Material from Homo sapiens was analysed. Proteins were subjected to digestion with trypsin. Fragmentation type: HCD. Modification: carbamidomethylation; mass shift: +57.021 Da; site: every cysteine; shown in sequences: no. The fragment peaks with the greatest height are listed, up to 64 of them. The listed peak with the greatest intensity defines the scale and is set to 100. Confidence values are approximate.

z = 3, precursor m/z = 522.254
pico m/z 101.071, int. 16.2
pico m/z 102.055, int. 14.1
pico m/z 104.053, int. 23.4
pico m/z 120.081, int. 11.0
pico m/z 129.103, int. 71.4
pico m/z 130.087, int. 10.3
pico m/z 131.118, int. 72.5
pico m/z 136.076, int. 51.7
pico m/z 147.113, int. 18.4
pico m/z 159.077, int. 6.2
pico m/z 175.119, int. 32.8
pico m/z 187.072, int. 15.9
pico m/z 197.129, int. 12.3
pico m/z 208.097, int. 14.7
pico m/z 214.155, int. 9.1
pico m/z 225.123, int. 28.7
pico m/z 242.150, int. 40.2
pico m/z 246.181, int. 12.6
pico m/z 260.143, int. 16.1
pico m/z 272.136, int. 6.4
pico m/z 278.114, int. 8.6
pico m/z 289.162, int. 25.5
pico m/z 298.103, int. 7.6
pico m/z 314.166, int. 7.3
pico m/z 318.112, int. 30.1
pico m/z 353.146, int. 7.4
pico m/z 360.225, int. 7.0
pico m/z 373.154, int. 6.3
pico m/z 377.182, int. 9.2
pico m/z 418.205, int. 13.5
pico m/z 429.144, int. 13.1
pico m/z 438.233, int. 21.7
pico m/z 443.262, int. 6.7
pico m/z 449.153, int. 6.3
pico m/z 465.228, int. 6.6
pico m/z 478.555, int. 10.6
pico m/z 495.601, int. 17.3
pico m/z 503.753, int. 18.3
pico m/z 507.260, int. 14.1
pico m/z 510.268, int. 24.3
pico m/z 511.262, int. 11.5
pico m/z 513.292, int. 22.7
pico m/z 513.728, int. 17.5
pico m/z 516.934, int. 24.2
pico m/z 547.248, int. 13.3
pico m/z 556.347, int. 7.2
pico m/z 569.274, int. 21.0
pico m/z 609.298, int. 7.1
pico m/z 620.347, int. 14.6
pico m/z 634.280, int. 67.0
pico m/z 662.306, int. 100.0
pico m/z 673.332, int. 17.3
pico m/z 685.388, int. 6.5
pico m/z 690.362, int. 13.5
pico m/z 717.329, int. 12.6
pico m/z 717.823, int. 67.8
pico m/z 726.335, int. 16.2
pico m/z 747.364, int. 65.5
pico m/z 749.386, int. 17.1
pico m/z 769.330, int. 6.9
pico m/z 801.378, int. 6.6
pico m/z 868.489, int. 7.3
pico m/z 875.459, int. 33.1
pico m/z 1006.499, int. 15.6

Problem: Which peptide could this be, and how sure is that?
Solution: LQGEMMKLSEENR 99%

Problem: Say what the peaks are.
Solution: [(101.071, "Imm-Q"), (102.055, "Imm-E"), (104.053, "Imm-M"), (159.077, "GE-CO internal"), (175.119, "y1"), (187.072, "GE internal"), (214.155, "a2"), (225.123, "b2-NH3"), (242.150, "b2"), (260.143, "MK internal"), (272.136, "y2-NH3"), (289.162, "y2"), (318.112, "GEM internal"), (418.205, "y3"), (438.233, "y7^2"), (449.153, "GEMM internal"), (503.753, "y8^2"), (547.248, "y4"), (569.274, "y9^2"), (634.280, "y5"), (662.306, "y11^2"), (717.329, "y12-H2O^2"), (717.823, "y12-NH3^2"), (726.335, "y12^2"), (747.364, "y6"), (875.459, "y7"), (1006.499, "y8")]

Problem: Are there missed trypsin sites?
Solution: 1 in total, after K7.